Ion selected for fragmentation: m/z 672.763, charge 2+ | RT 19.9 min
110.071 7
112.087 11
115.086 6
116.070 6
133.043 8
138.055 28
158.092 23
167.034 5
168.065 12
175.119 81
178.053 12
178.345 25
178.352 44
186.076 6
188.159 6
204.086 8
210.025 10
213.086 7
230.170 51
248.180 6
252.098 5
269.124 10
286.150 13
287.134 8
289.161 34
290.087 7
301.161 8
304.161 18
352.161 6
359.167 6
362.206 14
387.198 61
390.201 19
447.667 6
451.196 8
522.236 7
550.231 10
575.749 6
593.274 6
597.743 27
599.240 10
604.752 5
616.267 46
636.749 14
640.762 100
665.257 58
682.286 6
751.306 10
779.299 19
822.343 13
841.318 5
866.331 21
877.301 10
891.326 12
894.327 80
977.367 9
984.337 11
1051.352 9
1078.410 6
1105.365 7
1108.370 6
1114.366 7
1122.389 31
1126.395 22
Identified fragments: [(175.12, "y1"), (304.16, "y2"), (451.20, "y3"), (390.20, "b1"), (550.23, "b2"), (665.26, "b3"), (779.30, "b4"), (894.33, "b5"), (158.09, "y1-NH3"), (286.15, "y2-H2O"), (287.13, "y2-NH3"), (387.20, "y3-CH4SO"), (616.27, "y5-CH4SO"), (891.33, "y7-CH4SO"), (877.30, "b5-NH3"), (977.37, "b6-CH4SO"), (362.21, "a1"), (522.24, "a2"), (751.31, "a4"), (866.33, "a5"), (640.76, "parent-CH4SO++"), (112.09, "imm(R-NH3)"), (133.04, "imm(C(cam))"), (230.17, "intact tag")]
Likeliest peptide: [+229.1629]-C[+57.0215]C[+57.0215]DNDM[+15.9949]ER (99%)
Modifications: a TMT 6/10/11-plex tag on the N-terminus, carbamidomethylation on C1, carbamidomethylation on C2 and oxidation on M6
Chemical formula: C46[13C]4H82N15[15N]O21S3
Theoretical neutral mass: 1343.5107 Da
Species: Homo sapiens
Precursor neutral mass: 1343.511 Da
Order taken from the database: none

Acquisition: The study's record names Homo sapiens and Mus musculus. Conditions of this sample: material: patient-derived xenograft tumor; clinical group: ER-positive breast cancer; fraction: 04. Proteins were subjected to digestion with trypsin. Instrument: LTQ Orbitrap (fragmentation by HCD).